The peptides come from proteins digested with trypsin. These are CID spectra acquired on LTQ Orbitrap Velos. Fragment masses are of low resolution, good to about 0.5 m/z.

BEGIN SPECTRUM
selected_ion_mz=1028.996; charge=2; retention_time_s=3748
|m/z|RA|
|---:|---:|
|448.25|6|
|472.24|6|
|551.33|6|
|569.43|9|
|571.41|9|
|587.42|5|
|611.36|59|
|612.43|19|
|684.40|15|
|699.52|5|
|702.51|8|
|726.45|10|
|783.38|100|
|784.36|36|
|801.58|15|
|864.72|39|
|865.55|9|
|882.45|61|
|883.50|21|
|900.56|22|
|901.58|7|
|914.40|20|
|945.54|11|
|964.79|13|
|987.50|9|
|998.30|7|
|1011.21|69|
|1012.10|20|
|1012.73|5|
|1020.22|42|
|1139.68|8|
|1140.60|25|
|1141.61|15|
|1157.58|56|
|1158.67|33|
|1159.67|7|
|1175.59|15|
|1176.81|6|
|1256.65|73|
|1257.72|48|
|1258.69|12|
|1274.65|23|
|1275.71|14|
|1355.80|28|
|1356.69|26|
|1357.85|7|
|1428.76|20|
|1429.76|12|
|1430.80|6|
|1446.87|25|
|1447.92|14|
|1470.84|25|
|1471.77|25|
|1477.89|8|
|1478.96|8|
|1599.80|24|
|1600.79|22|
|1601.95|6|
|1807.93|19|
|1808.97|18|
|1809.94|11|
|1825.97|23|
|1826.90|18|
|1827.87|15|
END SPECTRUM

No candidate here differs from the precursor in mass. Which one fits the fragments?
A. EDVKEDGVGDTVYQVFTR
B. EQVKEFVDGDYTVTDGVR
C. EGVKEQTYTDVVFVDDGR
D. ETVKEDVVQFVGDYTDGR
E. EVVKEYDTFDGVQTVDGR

It is D, ETVKEDVVQFVGDYTDGR. The b and y ions that match come to 2 for A, 2 for B, 2 for C, 21 for D and 5 for E.

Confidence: confident, 99%
Marked peaks:
y4 448.25
b5-18 569.43
b5 587.42
y5 611.36
y5 13C 612.43
b6-18 684.40
b6 702.51
y6 726.45
y7 783.38
y7 13C 784.36
b7 801.58
y15(2+) 864.72
y8 882.45
b8 900.56
b8 13C 901.58
y17(2+) 964.79
parent-18(2+) 1020.22
y10-18 1139.68
y10-17 1140.60
y10-17 13C 1141.61
y10 1157.58
y10 13C 1158.67
b10 1175.59
y11 1256.65
y11 13C 1257.72
b11 1274.65
b11 13C 1275.71
y12 1355.80
y12 13C 1356.69
b13-18 1428.76
b13 1446.87
b13 13C 1447.92
y13 1470.84
y13 13C 1471.77
y14 1599.80
y14 13C 1600.79
b16-18 1807.93
b16 1825.97